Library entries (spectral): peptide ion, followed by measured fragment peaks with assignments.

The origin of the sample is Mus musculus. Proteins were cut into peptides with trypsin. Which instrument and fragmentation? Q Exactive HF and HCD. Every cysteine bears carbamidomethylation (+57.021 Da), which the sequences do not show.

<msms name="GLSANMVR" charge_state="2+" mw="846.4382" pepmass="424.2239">
<ms2>
  <peak mz="120.081" intensity="160"/>
  <peak mz="129.102" intensity="338"/>
  <peak mz="130.065" intensity="43"/>
  <peak mz="130.086" intensity="125"/>
  <peak mz="131.081" intensity="126" annotation="int(SA-CO)"/>
  <peak mz="136.075" intensity="93"/>
  <peak mz="141.102" intensity="18"/>
  <peak mz="143.117" intensity="999" annotation="a2"/>
  <peak mz="147.112" intensity="112"/>
  <peak mz="155.081" intensity="24"/>
  <peak mz="157.133" intensity="372"/>
  <peak mz="158.092" intensity="51" annotation="y1-NH3"/>
  <peak mz="159.076" intensity="70" annotation="int(SA)"/>
  <peak mz="159.091" intensity="75"/>
  <peak mz="161.092" intensity="20"/>
  <peak mz="169.133" intensity="24"/>
  <peak mz="170.059" intensity="52"/>
  <peak mz="171.112" intensity="197" annotation="b2"/>
  <peak mz="175.119" intensity="410" annotation="y1"/>
  <peak mz="185.128" intensity="111"/>
  <peak mz="186.087" intensity="40" annotation="int(AN)"/>
  <peak mz="197.128" intensity="20"/>
  <peak mz="201.122" intensity="46" annotation="int(LS)"/>
  <peak mz="204.134" intensity="68"/>
  <peak mz="218.095" intensity="19" annotation="int(NM-CO)"/>
  <peak mz="223.106" intensity="18"/>
  <peak mz="226.118" intensity="24"/>
  <peak mz="240.133" intensity="119" annotation="b3-H2O"/>
  <peak mz="244.128" intensity="18"/>
  <peak mz="246.090" intensity="47" annotation="int(NM)"/>
  <peak mz="257.159" intensity="57" annotation="y2-NH3"/>
  <peak mz="258.143" intensity="48" annotation="b3"/>
  <peak mz="272.134" intensity="23"/>
  <peak mz="273.118" intensity="129" annotation="int(SAN)"/>
  <peak mz="274.186" intensity="78" annotation="y2"/>
  <peak mz="283.175" intensity="51"/>
  <peak mz="304.973" intensity="22"/>
  <peak mz="315.165" intensity="58"/>
  <peak mz="328.160" intensity="46"/>
  <peak mz="333.174" intensity="52"/>
  <peak mz="370.225" intensity="39"/>
  <peak mz="388.199" intensity="36" annotation="y3-NH3"/>
  <peak mz="404.158" intensity="62" annotation="int(SANM)"/>
  <peak mz="405.226" intensity="108" annotation="y3"/>
  <peak mz="420.199" intensity="18"/>
  <peak mz="442.192" intensity="42"/>
  <peak mz="458.202" intensity="22"/>
  <peak mz="460.202" intensity="64"/>
  <peak mz="461.270" intensity="56"/>
  <peak mz="502.244" intensity="87" annotation="y4-NH3"/>
  <peak mz="503.236" intensity="20"/>
  <peak mz="517.229" intensity="20"/>
  <peak mz="519.270" intensity="330" annotation="y4"/>
  <peak mz="573.279" intensity="22" annotation="y5-NH3"/>
  <peak mz="576.295" intensity="22"/>
  <peak mz="590.307" intensity="239" annotation="y5"/>
  <peak mz="645.317" intensity="18"/>
  <peak mz="659.332" intensity="40" annotation="y6-H2O"/>
  <peak mz="660.317" intensity="40" annotation="y6-NH3"/>
  <peak mz="662.328" intensity="52"/>
  <peak mz="663.329" intensity="281"/>
  <peak mz="677.338" intensity="889" annotation="y6"/>
  <peak mz="687.323" intensity="57"/>
  <peak mz="733.362" intensity="48"/>
</ms2>
</msms>
ID confidence: very high, 99%

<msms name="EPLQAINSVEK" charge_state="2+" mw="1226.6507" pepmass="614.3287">
<ms2>
  <peak mz="120.081" intensity="278"/>
  <peak mz="129.066" intensity="137"/>
  <peak mz="129.102" intensity="999" annotation="y1-H2O"/>
  <peak mz="130.086" intensity="370" annotation="y1-NH3"/>
  <peak mz="131.118" intensity="323"/>
  <peak mz="133.061" intensity="112"/>
  <peak mz="136.076" intensity="285"/>
  <peak mz="147.112" intensity="579" annotation="y1"/>
  <peak mz="159.092" intensity="202"/>
  <peak mz="169.133" intensity="118"/>
  <peak mz="175.119" intensity="304"/>
  <peak mz="181.097" intensity="367"/>
  <peak mz="183.149" intensity="161"/>
  <peak mz="187.107" intensity="131"/>
  <peak mz="188.071" intensity="199"/>
  <peak mz="197.128" intensity="178"/>
  <peak mz="199.107" intensity="212" annotation="a2"/>
  <peak mz="201.123" intensity="201"/>
  <peak mz="209.092" intensity="374" annotation="b2-H2O"/>
  <peak mz="212.103" intensity="149"/>
  <peak mz="214.154" intensity="255"/>
  <peak mz="227.102" intensity="108" annotation="b2"/>
  <peak mz="228.134" intensity="118"/>
  <peak mz="229.117" intensity="261"/>
  <peak mz="240.134" intensity="126"/>
  <peak mz="241.080" intensity="116"/>
  <peak mz="242.149" intensity="424"/>
  <peak mz="258.108" intensity="110"/>
  <peak mz="258.144" intensity="284" annotation="y2-H2O"/>
  <peak mz="260.196" intensity="236"/>
  <peak mz="268.164" intensity="113"/>
  <peak mz="276.154" intensity="268" annotation="y2"/>
  <peak mz="294.180" intensity="241"/>
  <peak mz="339.202" intensity="362" annotation="int(PLQ)"/>
  <peak mz="352.150" intensity="130"/>
  <peak mz="369.158" intensity="121"/>
  <peak mz="370.160" intensity="133"/>
  <peak mz="435.736" intensity="138" annotation="y8-H2O++"/>
  <peak mz="445.203" intensity="138"/>
  <peak mz="450.235" intensity="237" annotation="b4-H2O"/>
  <peak mz="462.256" intensity="202" annotation="y4"/>
  <peak mz="465.236" intensity="110"/>
  <peak mz="471.292" intensity="132"/>
  <peak mz="482.185" intensity="266"/>
  <peak mz="493.732" intensity="259"/>
  <peak mz="505.277" intensity="340"/>
  <peak mz="521.271" intensity="254" annotation="b5-H2O"/>
  <peak mz="576.296" intensity="421" annotation="y5"/>
  <peak mz="587.287" intensity="139"/>
  <peak mz="588.295" intensity="194"/>
  <peak mz="676.393" intensity="125"/>
  <peak mz="689.381" intensity="393" annotation="y6"/>
  <peak mz="709.432" intensity="206"/>
  <peak mz="760.418" intensity="757" annotation="y7"/>
  <peak mz="763.418" intensity="220"/>
  <peak mz="774.349" intensity="229"/>
  <peak mz="864.467" intensity="178"/>
  <peak mz="871.454" intensity="364" annotation="y8-NH3"/>
  <peak mz="887.432" intensity="136"/>
  <peak mz="888.472" intensity="271" annotation="y8"/>
  <peak mz="889.414" intensity="153"/>
  <peak mz="935.508" intensity="110"/>
  <peak mz="986.449" intensity="129"/>
  <peak mz="1001.561" intensity="192" annotation="y9"/>
</ms2>
</msms>
ID confidence: very high, 99%

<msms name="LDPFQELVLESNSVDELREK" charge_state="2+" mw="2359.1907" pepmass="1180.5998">
<ms2>
  <peak mz="120.081" intensity="107" annotation="Imm-F"/>
  <peak mz="147.112" intensity="122" annotation="y1"/>
  <peak mz="204.085" intensity="92"/>
  <peak mz="217.134" intensity="190" annotation="int(PF-CO)"/>
  <peak mz="229.116" intensity="127" annotation="b2"/>
  <peak mz="245.128" intensity="106" annotation="int(PF)"/>
  <peak mz="258.108" intensity="83" annotation="int(QE)"/>
  <peak mz="262.154" intensity="147"/>
  <peak mz="272.346" intensity="77"/>
  <peak mz="304.988" intensity="196"/>
  <peak mz="371.191" intensity="122" annotation="int(QEL)"/>
  <peak mz="373.184" intensity="607" annotation="int(PFQ)"/>
  <peak mz="502.228" intensity="475" annotation="int(PFQE)"/>
  <peak mz="545.333" intensity="92" annotation="y4"/>
  <peak mz="615.310" intensity="428" annotation="int(PFQEL)"/>
  <peak mz="674.380" intensity="357" annotation="y5"/>
  <peak mz="714.376" intensity="169" annotation="int(PFQELV)"/>
  <peak mz="730.343" intensity="358" annotation="b6"/>
  <peak mz="731.335" intensity="94"/>
  <peak mz="789.407" intensity="162" annotation="y6"/>
  <peak mz="827.460" intensity="107"/>
  <peak mz="843.415" intensity="126" annotation="b7"/>
  <peak mz="942.492" intensity="153" annotation="b8"/>
  <peak mz="1066.536" intensity="354" annotation="y18++"/>
  <peak mz="1136.960" intensity="122"/>
  <peak mz="1149.489" intensity="124"/>
  <peak mz="1149.954" intensity="88"/>
  <peak mz="1158.980" intensity="152"/>
  <peak mz="1176.581" intensity="359" annotation="y10"/>
  <peak mz="1305.622" intensity="568" annotation="y11"/>
  <peak mz="1306.606" intensity="169"/>
  <peak mz="1401.637" intensity="119"/>
  <peak mz="1418.711" intensity="999" annotation="y12"/>
  <peak mz="1517.773" intensity="461" annotation="y13"/>
  <peak mz="1630.811" intensity="319"/>
  <peak mz="1631.838" intensity="122"/>
  <peak mz="1759.890" intensity="173" annotation="y15"/>
  <peak mz="1760.917" intensity="97"/>
  <peak mz="1839.884" intensity="87"/>
</ms2>
</msms>
ID confidence: very high, 99%

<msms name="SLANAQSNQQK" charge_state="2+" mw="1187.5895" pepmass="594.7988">
<ms2>
  <peak mz="120.081" intensity="49"/>
  <peak mz="128.107" intensity="30"/>
  <peak mz="129.102" intensity="136" annotation="y1-H2O"/>
  <peak mz="130.086" intensity="73" annotation="y1-NH3"/>
  <peak mz="136.075" intensity="31"/>
  <peak mz="141.066" intensity="41"/>
  <peak mz="147.112" intensity="133" annotation="y1"/>
  <peak mz="158.092" intensity="72" annotation="int(AN-CO)"/>
  <peak mz="169.060" intensity="40"/>
  <peak mz="173.128" intensity="999" annotation="a2"/>
  <peak mz="175.118" intensity="69"/>
  <peak mz="186.087" intensity="170" annotation="int(AN)"/>
  <peak mz="200.102" intensity="26" annotation="int(AQ)"/>
  <peak mz="201.123" intensity="449" annotation="b2"/>
  <peak mz="212.102" intensity="23"/>
  <peak mz="234.144" intensity="72"/>
  <peak mz="235.143" intensity="28"/>
  <peak mz="240.097" intensity="33"/>
  <peak mz="240.132" intensity="25"/>
  <peak mz="244.164" intensity="29" annotation="a3"/>
  <peak mz="254.149" intensity="22" annotation="b3-H2O"/>
  <peak mz="255.107" intensity="25"/>
  <peak mz="257.123" intensity="102" annotation="int(QQ)"/>
  <peak mz="257.159" intensity="35" annotation="y2-H2O"/>
  <peak mz="258.144" intensity="71" annotation="y2-NH3"/>
  <peak mz="263.140" intensity="25"/>
  <peak mz="272.160" intensity="76" annotation="b3"/>
  <peak mz="275.171" intensity="54" annotation="y2"/>
  <peak mz="314.145" intensity="22" annotation="int(NAQ)"/>
  <peak mz="330.140" intensity="45" annotation="int(QSN)"/>
  <peak mz="331.197" intensity="74"/>
  <peak mz="332.192" intensity="51"/>
  <peak mz="341.181" intensity="50"/>
  <peak mz="349.175" intensity="39"/>
  <peak mz="369.177" intensity="46" annotation="b4-NH3"/>
  <peak mz="385.223" intensity="40"/>
  <peak mz="386.202" intensity="90" annotation="b4"/>
  <peak mz="403.231" intensity="27" annotation="y3"/>
  <peak mz="440.215" intensity="24" annotation="b5-NH3"/>
  <peak mz="441.169" intensity="27"/>
  <peak mz="457.239" intensity="42" annotation="b5"/>
  <peak mz="458.193" intensity="26"/>
  <peak mz="500.244" intensity="33" annotation="y4-NH3"/>
  <peak mz="517.272" intensity="72" annotation="y4"/>
  <peak mz="525.272" intensity="34"/>
  <peak mz="559.270" intensity="26"/>
  <peak mz="576.293" intensity="111"/>
  <peak mz="577.279" intensity="172"/>
  <peak mz="578.272" intensity="32"/>
  <peak mz="586.286" intensity="40" annotation="prec-NH3++"/>
  <peak mz="587.279" intensity="51" annotation="y5-NH3"/>
  <peak mz="604.303" intensity="249" annotation="y5"/>
  <peak mz="664.361" intensity="34"/>
  <peak mz="698.306" intensity="26"/>
  <peak mz="714.351" intensity="40" annotation="y6-H2O"/>
  <peak mz="715.334" intensity="116" annotation="y6-NH3"/>
  <peak mz="732.360" intensity="117" annotation="y6"/>
  <peak mz="743.406" intensity="23"/>
  <peak mz="786.376" intensity="32" annotation="b8"/>
  <peak mz="803.398" intensity="166" annotation="y7"/>
  <peak mz="900.413" intensity="56" annotation="y8-NH3"/>
  <peak mz="917.440" intensity="138" annotation="y8"/>
  <peak mz="971.448" intensity="71" annotation="y9-NH3"/>
  <peak mz="988.478" intensity="163" annotation="y9"/>
</ms2>
</msms>
ID confidence: very high, 99%

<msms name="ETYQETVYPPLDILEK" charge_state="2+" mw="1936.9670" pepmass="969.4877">
<ms2>
  <peak mz="129.102" intensity="27" annotation="y1-H2O"/>
  <peak mz="136.075" intensity="378" annotation="Imm-Y"/>
  <peak mz="147.112" intensity="35" annotation="y1"/>
  <peak mz="181.097" intensity="67"/>
  <peak mz="185.091" intensity="26"/>
  <peak mz="201.122" intensity="26" annotation="int(TV)"/>
  <peak mz="213.086" intensity="94" annotation="b2-H2O"/>
  <peak mz="231.097" intensity="63" annotation="b2"/>
  <peak mz="237.123" intensity="28"/>
  <peak mz="241.081" intensity="26"/>
  <peak mz="258.108" intensity="103" annotation="int(QE)"/>
  <peak mz="258.143" intensity="30" annotation="y2-H2O"/>
  <peak mz="276.154" intensity="34" annotation="y2"/>
  <peak mz="292.128" intensity="188" annotation="int(YQ)"/>
  <peak mz="308.196" intensity="44" annotation="int(PPL)"/>
  <peak mz="312.154" intensity="39"/>
  <peak mz="326.171" intensity="32" annotation="int(PLD)"/>
  <peak mz="330.145" intensity="33"/>
  <peak mz="341.145" intensity="83" annotation="int(QET-H2O)"/>
  <peak mz="342.126" intensity="37"/>
  <peak mz="358.136" intensity="55"/>
  <peak mz="359.154" intensity="40" annotation="int(QET)"/>
  <peak mz="376.149" intensity="101" annotation="b3-H2O"/>
  <peak mz="377.146" intensity="28"/>
  <peak mz="389.238" intensity="45" annotation="y3"/>
  <peak mz="393.176" intensity="91" annotation="int(TYQ)"/>
  <peak mz="394.159" intensity="26" annotation="b3"/>
  <peak mz="395.192" intensity="32"/>
  <peak mz="404.145" intensity="28"/>
  <peak mz="411.185" intensity="30"/>
  <peak mz="413.202" intensity="27"/>
  <peak mz="421.169" intensity="66" annotation="int(YQE)"/>
  <peak mz="423.225" intensity="197" annotation="int(PPLD)"/>
  <peak mz="439.254" intensity="27" annotation="int(PLDI)"/>
  <peak mz="441.197" intensity="26"/>
  <peak mz="487.182" intensity="32"/>
  <peak mz="502.322" intensity="83" annotation="y4"/>
  <peak mz="504.207" intensity="97" annotation="b4-H2O"/>
  <peak mz="505.202" intensity="34"/>
  <peak mz="522.216" intensity="78" annotation="b4"/>
  <peak mz="536.306" intensity="115" annotation="int(PPLDI)"/>
  <peak mz="558.257" intensity="33"/>
  <peak mz="576.267" intensity="26"/>
  <peak mz="603.276" intensity="28"/>
  <peak mz="605.256" intensity="30"/>
  <peak mz="617.349" intensity="62" annotation="y5"/>
  <peak mz="633.249" intensity="49" annotation="b5-H2O"/>
  <peak mz="649.389" intensity="100" annotation="int(PPLDIL)"/>
  <peak mz="651.258" intensity="42" annotation="b5"/>
  <peak mz="699.372" intensity="50"/>
  <peak mz="716.285" intensity="71"/>
  <peak mz="734.297" intensity="71" annotation="b6-H2O"/>
  <peak mz="778.433" intensity="105"/>
  <peak mz="796.442" intensity="60"/>
  <peak mz="812.454" intensity="35"/>
  <peak mz="827.485" intensity="106" annotation="y7"/>
  <peak mz="833.364" intensity="51" annotation="b7-H2O"/>
  <peak mz="906.523" intensity="70" annotation="y8-H2O"/>
  <peak mz="924.537" intensity="999" annotation="y8"/>
  <peak mz="941.491" intensity="44"/>
  <peak mz="1087.600" intensity="376" annotation="y9"/>
  <peak mz="1186.669" intensity="76" annotation="y10"/>
  <peak mz="1287.717" intensity="100" annotation="y11"/>
  <peak mz="1416.761" intensity="60" annotation="y12"/>
</ms2>
</msms>
ID confidence: very high, 99%